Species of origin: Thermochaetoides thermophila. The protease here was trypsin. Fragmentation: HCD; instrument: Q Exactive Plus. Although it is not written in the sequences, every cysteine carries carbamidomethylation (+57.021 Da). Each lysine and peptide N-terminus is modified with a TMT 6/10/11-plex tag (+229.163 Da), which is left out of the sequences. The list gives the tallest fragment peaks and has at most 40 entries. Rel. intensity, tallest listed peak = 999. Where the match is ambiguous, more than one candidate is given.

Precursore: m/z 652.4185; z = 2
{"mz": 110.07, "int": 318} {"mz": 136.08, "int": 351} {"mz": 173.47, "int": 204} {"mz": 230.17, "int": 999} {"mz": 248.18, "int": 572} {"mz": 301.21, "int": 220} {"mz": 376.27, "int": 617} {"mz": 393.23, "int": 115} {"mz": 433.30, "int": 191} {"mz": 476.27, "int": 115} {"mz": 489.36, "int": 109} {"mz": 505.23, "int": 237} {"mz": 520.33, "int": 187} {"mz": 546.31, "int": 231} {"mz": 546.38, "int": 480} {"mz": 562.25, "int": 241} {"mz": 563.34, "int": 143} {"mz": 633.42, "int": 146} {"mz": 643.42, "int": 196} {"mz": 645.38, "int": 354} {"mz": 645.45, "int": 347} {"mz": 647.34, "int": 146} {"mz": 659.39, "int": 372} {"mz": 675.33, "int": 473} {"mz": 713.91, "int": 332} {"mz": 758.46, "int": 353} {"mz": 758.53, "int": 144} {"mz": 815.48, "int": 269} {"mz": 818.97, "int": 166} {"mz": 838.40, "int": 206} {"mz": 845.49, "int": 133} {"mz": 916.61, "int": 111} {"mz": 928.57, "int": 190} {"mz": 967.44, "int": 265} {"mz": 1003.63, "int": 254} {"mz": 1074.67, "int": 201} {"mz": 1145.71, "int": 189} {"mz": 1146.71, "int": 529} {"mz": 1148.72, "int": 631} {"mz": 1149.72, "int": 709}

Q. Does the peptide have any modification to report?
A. Nope.

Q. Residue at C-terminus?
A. Lysine, K.

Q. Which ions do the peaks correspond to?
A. {"376.27": "y1 +K", "489.36": "y2 +I", "546.38": "y3 +G", "645.45": "y4 +V", "758.53": "y5 +I", "916.61": "y7 +GT", "1003.63": "y8 +S", "301.21": "b1 +A", "546.31": "b4 +SGT", "659.39": "b5 +I", "758.46": "b6 +V", "815.48": "b7 +G", "928.57": "b8 +I", "643.42": "p-H2O 2+", "230.17": "whole tag"}

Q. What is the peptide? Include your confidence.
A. ASGTIVGIK
Match probability: 99%

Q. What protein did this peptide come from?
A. Arginine biosynthesis bifunctional protein ArgJ, mitochondrial (CTHT_0066530, G0SGJ3, Chaetomium thermophilum), residues 79 to 87.

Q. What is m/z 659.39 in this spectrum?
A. The identity of the m/z 659.39 peak is b5: the first 5 residues (ASGTI), charge 1+.

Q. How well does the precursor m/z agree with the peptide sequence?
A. That is an error of -4.0 ppm, since the calculated m/z is 652.4211.